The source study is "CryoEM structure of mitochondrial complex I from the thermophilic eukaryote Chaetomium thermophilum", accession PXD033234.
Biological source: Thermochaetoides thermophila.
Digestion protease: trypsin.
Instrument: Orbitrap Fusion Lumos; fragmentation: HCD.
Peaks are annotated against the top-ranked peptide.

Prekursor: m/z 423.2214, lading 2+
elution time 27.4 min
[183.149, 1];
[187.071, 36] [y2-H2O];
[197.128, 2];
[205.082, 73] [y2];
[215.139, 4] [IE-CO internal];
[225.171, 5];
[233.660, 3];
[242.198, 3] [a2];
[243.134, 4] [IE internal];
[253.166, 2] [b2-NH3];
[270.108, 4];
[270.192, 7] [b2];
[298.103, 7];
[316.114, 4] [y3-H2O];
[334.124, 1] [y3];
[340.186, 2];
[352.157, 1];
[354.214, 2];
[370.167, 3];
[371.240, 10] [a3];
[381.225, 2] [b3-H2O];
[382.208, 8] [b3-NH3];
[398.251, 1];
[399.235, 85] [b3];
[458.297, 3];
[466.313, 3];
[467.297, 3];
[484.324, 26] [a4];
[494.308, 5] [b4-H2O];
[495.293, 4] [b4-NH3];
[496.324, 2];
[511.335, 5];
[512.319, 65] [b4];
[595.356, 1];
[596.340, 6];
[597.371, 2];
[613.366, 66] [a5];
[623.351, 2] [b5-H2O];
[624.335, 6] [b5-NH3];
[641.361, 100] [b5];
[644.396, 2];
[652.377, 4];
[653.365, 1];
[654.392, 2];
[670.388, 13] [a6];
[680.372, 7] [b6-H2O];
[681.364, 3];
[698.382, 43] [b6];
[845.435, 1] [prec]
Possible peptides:
  RIEIEGE [98%]
Formula: C35H60N10O14
Theoretical neutral mass: 844.4290 Da
Precursor error: -0.9 ppm
Explained intensity: 90%
Neutral mass: 844.428 Da